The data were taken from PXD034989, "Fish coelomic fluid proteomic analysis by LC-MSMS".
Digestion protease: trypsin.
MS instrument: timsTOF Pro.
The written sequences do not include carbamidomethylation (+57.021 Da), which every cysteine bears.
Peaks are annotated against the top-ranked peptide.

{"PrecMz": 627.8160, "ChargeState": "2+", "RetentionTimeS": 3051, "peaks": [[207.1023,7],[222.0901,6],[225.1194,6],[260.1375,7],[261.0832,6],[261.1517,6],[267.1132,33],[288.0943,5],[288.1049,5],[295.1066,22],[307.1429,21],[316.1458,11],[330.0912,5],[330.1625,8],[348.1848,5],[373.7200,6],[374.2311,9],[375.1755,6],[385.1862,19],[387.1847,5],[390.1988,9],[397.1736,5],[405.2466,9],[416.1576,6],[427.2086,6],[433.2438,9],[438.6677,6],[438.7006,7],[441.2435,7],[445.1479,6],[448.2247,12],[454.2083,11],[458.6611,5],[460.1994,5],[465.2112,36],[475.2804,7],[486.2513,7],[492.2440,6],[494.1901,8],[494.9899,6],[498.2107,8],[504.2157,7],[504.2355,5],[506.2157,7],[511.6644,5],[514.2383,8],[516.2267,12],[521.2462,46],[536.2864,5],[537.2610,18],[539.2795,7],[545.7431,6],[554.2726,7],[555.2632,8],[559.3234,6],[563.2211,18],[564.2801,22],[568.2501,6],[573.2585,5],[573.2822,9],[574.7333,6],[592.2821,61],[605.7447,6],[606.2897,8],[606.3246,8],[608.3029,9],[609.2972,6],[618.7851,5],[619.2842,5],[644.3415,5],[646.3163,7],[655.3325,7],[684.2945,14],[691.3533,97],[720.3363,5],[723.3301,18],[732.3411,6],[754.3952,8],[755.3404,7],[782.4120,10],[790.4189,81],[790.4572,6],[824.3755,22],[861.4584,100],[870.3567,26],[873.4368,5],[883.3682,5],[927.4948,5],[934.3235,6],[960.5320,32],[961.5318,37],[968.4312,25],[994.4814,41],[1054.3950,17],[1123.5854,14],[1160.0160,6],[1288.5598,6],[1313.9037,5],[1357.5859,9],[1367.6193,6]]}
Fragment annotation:
- y5, 521.2462
- y6 +A, 592.2821
- y7 +V, 691.3533
- y8 +V, 790.4189
- y9 +A, 861.4584
- y10 +V, 960.5320
- y11 +Y, 1123.5854
- b2 +MY, 295.1066
- b4 +VA, 465.2112
- b5 +V, 564.2801
- y5-NH3, 504.2157
- a2, 267.1132
- a5, 536.2864
- YVAV internal, 433.2438
- y10+i, 961.5318
Proposed peptides:
  MYVAVVAGTGMR (99%)
Molecular formula: C54H91N15O15S2; Calculated monoisotopic mass: 1253.6260 Da; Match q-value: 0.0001